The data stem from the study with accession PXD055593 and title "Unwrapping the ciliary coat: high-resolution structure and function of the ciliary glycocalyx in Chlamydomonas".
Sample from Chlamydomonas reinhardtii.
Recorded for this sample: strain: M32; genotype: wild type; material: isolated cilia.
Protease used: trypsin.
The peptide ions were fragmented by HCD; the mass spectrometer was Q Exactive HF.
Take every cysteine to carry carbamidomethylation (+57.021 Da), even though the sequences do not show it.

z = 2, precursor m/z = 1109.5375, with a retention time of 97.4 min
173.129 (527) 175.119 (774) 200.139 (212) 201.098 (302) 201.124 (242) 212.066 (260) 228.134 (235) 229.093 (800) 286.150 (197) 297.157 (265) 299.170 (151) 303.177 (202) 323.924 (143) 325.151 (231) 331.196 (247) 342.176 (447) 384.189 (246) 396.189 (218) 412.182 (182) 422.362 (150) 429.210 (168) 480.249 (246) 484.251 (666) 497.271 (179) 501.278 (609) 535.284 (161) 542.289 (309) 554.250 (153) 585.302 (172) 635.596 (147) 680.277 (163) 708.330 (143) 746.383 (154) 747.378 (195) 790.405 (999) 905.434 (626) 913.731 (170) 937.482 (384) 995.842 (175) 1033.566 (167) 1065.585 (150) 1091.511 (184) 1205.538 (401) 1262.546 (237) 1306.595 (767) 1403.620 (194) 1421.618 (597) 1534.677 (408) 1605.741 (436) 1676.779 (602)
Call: SLNNLAALDTGGADDSTTPTQR (99%)
Mass error: +4.3 ppm
Share of listed intensity explained: 73%
Species: Chlamydomonas reinhardtii
Precursor neutral mass: 2217.060 Da
Order not shown by the fragments: S1-L2, A13-D14, S16-T18, P19-T20
Ions assigned: a2 173.13 | y1 175.12 | int(LN-CO) 200.14 | int(NN-CO) 201.10 | b2 201.12 | int(LN) 228.13 | int(NN) 229.09 | y2-NH3 286.15 | b3-H2O 297.16 | int(NLA) 299.17 | y2 303.18 | int(LNN) 342.18 | b4-NH3 412.18 | b4 429.21 | y4-NH3 484.25 | y4 501.28 | b5 542.29 | y5-NH3 585.30 | y7 790.41 | y8 905.43 | y10 1091.51 | y12 1205.54 | y13 1306.60 | y14-H2O 1403.62 | y14 1421.62 | y15 1534.68 | y16 1605.74 | y17 1676.78